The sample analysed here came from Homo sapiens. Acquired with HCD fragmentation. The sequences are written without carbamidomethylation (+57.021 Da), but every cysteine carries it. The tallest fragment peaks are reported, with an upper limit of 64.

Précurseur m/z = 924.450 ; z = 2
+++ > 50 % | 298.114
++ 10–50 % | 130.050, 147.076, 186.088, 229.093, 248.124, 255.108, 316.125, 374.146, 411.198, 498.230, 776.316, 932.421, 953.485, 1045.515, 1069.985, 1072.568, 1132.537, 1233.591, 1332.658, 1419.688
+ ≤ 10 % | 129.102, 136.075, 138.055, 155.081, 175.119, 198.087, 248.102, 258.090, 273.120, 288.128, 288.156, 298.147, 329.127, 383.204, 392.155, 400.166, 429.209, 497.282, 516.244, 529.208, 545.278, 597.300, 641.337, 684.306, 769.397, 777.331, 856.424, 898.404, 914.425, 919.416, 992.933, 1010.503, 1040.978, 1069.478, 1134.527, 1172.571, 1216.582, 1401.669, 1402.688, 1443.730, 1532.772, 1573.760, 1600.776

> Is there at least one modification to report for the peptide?
Yes, as follows: carbamylation on the N-terminus.

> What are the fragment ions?
147.076: y1, 248.124: y2, 932.421: y8, 1045.515: y9, 1132.537: y10, 1233.591: y11, 1332.658: y12, 1419.688: y13, 1532.772: y14, 229.093: b2, 316.125: b3, 429.209: b4, 516.244: b5, 1072.568: b10, 1600.776: b15, 130.050: y1-NH3, 1401.669: y13-H2O, 298.114: b3-H2O, 411.198: b4-H2O, 498.230: b5-H2O, 597.300: b6-H2O, 288.128: a3, 258.090: int PC, 288.156: int SIS, 329.127: int PCA, 400.166: int PCAA, 529.208: int PCAAE

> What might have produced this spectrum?
(carb)-GQSISVTSIRPCAAETQ - high, 99%

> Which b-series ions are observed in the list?
b2, b3, b4, b5, b10 and b15.